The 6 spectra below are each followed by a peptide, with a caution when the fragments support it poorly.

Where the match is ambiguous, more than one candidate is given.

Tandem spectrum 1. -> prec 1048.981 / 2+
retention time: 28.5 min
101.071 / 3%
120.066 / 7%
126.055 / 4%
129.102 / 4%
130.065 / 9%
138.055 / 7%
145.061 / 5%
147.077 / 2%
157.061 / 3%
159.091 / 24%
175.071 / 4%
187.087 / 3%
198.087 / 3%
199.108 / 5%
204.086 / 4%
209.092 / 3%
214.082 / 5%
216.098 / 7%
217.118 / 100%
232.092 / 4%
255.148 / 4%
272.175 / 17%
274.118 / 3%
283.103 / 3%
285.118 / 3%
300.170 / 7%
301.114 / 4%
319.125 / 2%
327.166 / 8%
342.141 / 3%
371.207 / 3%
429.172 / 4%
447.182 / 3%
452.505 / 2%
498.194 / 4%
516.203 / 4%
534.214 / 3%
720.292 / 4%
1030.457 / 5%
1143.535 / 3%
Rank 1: WIAGSSGTGSGSIWSSGSSQPT [low, 60%]
Peaks accounted for:
Imm-Q: 101.07
y1: 120.07
int. GS: 145.06
int. SS-CO: 147.08
int. SS-H2O: 157.06
Imm-W: 159.09
int. SS: 175.07
int. SQ-H2O: 198.09
y2-H2O: 199.11
int. GSS-H2O: 214.08
int. SQ: 216.10
y2: 217.12
int. GSS: 232.09
a2: 272.18
int. WS: 274.12
b2: 300.17
int. SSGS: 319.13
y3-H2O: 327.17
b3: 371.21
b12-H2O: 1030.46
b13-H2O: 1143.54

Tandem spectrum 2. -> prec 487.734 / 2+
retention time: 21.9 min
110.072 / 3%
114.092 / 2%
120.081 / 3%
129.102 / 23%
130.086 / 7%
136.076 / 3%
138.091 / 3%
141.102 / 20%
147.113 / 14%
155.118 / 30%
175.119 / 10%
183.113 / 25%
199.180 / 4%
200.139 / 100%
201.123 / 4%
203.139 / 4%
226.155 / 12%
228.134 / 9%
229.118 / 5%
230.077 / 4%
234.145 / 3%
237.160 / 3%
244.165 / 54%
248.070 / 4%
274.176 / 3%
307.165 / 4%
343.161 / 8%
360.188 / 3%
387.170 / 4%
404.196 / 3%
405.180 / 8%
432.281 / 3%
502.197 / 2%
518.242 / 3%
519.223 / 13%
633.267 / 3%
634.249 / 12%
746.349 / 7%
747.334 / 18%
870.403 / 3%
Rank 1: NILDN[+0.9840]C[+57.0215]PK [high, 98%]
Peaks accounted for:
y1-H2O: 129.10
y1-NH3: 130.09
y1: 147.11
a2: 200.14
int. LD-CO: 201.12
y2-H2O: 226.16
b2: 228.13
int. LD: 229.12
y2: 244.17
y3-NH3: 387.17
y3: 404.20
y4-NH3: 502.20
y4: 519.22
y5: 634.25
y6: 747.33

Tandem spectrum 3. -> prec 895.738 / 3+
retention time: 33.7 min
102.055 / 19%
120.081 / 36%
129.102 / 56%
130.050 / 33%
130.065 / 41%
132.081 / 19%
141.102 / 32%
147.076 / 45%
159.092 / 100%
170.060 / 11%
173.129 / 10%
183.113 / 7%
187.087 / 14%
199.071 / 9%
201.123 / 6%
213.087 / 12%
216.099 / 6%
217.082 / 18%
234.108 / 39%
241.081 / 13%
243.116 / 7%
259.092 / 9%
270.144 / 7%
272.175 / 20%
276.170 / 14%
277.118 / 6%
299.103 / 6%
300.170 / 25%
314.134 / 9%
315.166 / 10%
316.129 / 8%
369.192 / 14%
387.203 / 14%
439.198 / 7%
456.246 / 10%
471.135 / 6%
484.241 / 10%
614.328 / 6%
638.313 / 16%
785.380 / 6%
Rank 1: LWSLNPDTGLWEEEDDFKFESQ [fairly high, 90%]
Peaks accounted for:
Imm-E: 102.06
Imm-F: 120.08
y1-NH3: 130.05
y1: 147.08
Imm-W: 159.09
int. SL-CO: 173.13
int. SL-H2O: 183.11
int. SL: 201.12
int. PD: 213.09
y2-H2O: 216.10
y2-NH3: 217.08
y2: 234.11
int. EE-H2O: 241.08
int. EE: 259.09
a2: 272.18
int. FK: 276.17
int. FE: 277.12
b2: 300.17
int. PDT: 314.13
int. SLN: 315.17
int. WE: 316.13
b3-H2O: 369.19
b3: 387.20
int. PDTGL: 484.24
b5: 614.33
y5: 638.31
y6: 785.38

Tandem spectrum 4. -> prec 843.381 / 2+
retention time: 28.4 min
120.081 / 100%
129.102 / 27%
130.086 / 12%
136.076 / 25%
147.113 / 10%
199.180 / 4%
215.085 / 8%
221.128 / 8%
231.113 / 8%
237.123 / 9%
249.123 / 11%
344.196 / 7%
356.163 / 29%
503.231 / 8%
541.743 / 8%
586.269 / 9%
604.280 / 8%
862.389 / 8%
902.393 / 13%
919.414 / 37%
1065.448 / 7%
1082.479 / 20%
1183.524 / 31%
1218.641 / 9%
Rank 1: C[+39.9949]VLFTYGGC[+57.0215]RGNGNK [low, 40%]
Peaks accounted for:
Imm-F: 120.08
y1-H2O: 129.10
y1-NH3: 130.09
Imm-Y: 136.08
y1: 147.11
a2: 215.09
int. FT-CO: 221.13
int. FT-H2O: 231.11
int. FT: 249.12
b3: 356.16
b4: 503.23
y10^2: 541.74
b5-H2O: 586.27
b5: 604.28
y8: 862.39
y9-NH3: 902.39
y9: 919.41
y10-NH3: 1065.45
y10: 1082.48
y11: 1183.52

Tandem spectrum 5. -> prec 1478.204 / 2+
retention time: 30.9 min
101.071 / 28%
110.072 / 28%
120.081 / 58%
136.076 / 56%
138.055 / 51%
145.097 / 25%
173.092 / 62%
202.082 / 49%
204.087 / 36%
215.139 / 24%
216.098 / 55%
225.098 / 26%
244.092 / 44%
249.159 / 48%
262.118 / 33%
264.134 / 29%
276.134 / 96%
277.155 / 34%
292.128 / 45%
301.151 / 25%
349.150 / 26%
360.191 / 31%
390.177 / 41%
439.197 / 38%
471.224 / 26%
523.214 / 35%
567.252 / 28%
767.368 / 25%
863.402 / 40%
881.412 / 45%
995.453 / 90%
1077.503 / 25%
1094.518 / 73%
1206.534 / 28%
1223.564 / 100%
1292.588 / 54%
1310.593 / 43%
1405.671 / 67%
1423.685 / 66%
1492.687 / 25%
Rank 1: NSVNELSHNVESISQSSSSNFQYITAL [fairly high, 90%]
Peaks accounted for:
Imm-Q: 101.07
Imm-H: 110.07
Imm-F: 120.08
Imm-Y: 136.08
int. TA-CO: 145.10
int. TA: 173.09
b2: 202.08
int. IT: 215.14
int. SQ: 216.10
int. SH: 225.10
int. NE: 244.09
int. YI-CO: 249.16
int. NF: 262.12
int. QY-CO: 264.13
int. FQ: 276.13
int. YI: 277.16
int. QY: 292.13
b3: 301.15
int. SNF: 349.15
int. NFQ: 390.18
int. FQY: 439.20
b16^2: 863.40
b8: 881.41
b9: 995.45
b10-NH3: 1077.50
b10: 1094.52
b11-NH3: 1206.53
b11: 1223.56
b12-H2O: 1292.59
b12: 1310.59
b13-H2O: 1405.67
b13: 1423.69
b14-H2O: 1492.69

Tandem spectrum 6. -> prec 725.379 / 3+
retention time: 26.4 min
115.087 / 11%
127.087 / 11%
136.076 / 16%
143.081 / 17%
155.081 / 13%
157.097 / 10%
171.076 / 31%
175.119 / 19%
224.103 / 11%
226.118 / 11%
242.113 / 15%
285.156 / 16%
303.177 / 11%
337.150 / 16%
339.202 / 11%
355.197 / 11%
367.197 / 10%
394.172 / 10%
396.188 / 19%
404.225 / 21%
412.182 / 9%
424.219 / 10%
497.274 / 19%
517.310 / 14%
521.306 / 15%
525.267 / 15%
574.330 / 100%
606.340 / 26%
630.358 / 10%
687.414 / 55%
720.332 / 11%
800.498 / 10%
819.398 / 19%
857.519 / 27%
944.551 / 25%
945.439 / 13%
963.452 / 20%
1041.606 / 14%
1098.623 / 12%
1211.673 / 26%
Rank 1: GSP[+15.9949]GPQGPP[+15.9949]GVP[+15.9949]GPSGLIGITGAR [low, 40%] / GSPGP[+15.9949]QGPP[+15.9949]GVP[+15.9949]GPSGLIGITGAR [very low, 15%]
Same sequence; the site is what is uncertain.
Peaks accounted for, taking the likeliest candidate:
int. GP-CO: 127.09
int. P[+15.9949]G-CO: 143.08
int. GP: 155.08
int. GV: 157.10
int. P[+15.9949]G: 171.08
y1: 175.12
int. GPS-H2O: 224.10
int. PQ: 226.12
int. GPS: 242.11
y3: 303.18
int. PSGL: 355.20
int. PP[+15.9949]GV: 367.20
b5-H2O: 394.17
int. P[+15.9949]GPQ: 396.19
y4: 404.23
b5: 412.18
y5: 517.31
y11^2: 521.31
int. P[+15.9949]GPSGL: 525.27
y6: 574.33
y13^2: 606.34
y7: 687.41
y8: 800.50
y9: 857.52
y10: 944.55
b11-H2O: 945.44
b11: 963.45
y11: 1041.61
y12: 1098.62
y13: 1211.67

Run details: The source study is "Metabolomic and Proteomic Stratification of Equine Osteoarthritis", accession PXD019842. Species: Equus caballus. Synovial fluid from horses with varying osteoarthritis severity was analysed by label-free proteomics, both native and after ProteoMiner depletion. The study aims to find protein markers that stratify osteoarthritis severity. Cleavage enzyme: trypsin. MS instrument: Q Exactive.